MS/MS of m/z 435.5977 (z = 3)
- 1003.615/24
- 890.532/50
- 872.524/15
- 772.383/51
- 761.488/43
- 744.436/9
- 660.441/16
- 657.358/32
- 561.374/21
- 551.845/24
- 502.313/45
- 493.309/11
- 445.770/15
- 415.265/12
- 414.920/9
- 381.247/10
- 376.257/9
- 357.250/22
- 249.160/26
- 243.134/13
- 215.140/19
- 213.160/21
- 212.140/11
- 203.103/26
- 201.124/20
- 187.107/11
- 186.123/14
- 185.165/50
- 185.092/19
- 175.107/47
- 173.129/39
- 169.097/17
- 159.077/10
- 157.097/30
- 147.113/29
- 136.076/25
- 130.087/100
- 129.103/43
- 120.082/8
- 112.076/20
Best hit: TTVLETVK(cam)TKK
Probability: 90%
Not ruled out: nothing close
PTMs: carbamidomethylation on K8 | Elemental formula: C57H105N15O19 | Theoretical neutral mass: 1303.7711 Da | Share of listed intensity explained: 71% | Backbone bonds with an ion: 8 of 10 | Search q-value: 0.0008 | Source protein: Alpha-subunit of electron transfer flavoprotein (etfA1, Q188I8) | Protein positions: 200-210 | Organism: Clostridioides difficile | Precursor neutral mass: 1303.771 Da
Peaks accounted for:
- 1003.615/24 [y8]
- 890.532/50 [y7]
- 872.524/15 [y7-H2O]
- 772.383/51 [?]
- 761.488/43 [y6]
- 744.436/9 [?]
- 660.441/16 [y5]
- 657.358/32 [?]
- 561.374/21 [y4]
- 551.845/24 [y9++]
- 502.313/45 [y8++]
- 493.309/11 [y8-H2O++]
- 445.770/15 [y7++]
- 415.265/12 [int. K(cam)TK]
- 414.920/9 [?]
- 381.247/10 [y6++]
- 376.257/9 [y3]
- 357.250/22 [?]
- 249.160/26 [?]
- 243.134/13 [int. LE]
- 215.140/19 [int. LE-CO]
- 213.160/21 [int. VL]
- 212.140/11 [?]
- 203.103/26 [b2]
- 201.124/20 [int. TV]
- 187.107/11 [?]
- 186.123/14 [?]
- 185.165/50 [int. VL-CO]
- 185.092/19 [b2-H2O]
- 175.107/47 [a2]
- 173.129/39 [int. TV-CO]
- 169.097/17 [?]
- 159.077/10 [?]
- 157.097/30 [?]
- 147.113/29 [y1]
- 136.076/25 [?]
- 130.087/100 [y1-NH3]
- 129.103/43 [y1-H2O]
- 120.082/8 [?]
- 112.076/20 [?]

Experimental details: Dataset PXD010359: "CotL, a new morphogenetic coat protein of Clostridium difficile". The sample was obtained from Clostridioides difficile 630. Sample details: strain: 630; material: spores; extract: total spore proteins, urea 8 M. The proteins underwent trypsin digestion. Fragmentation by HCD; spectra measured on Q Exactive HF.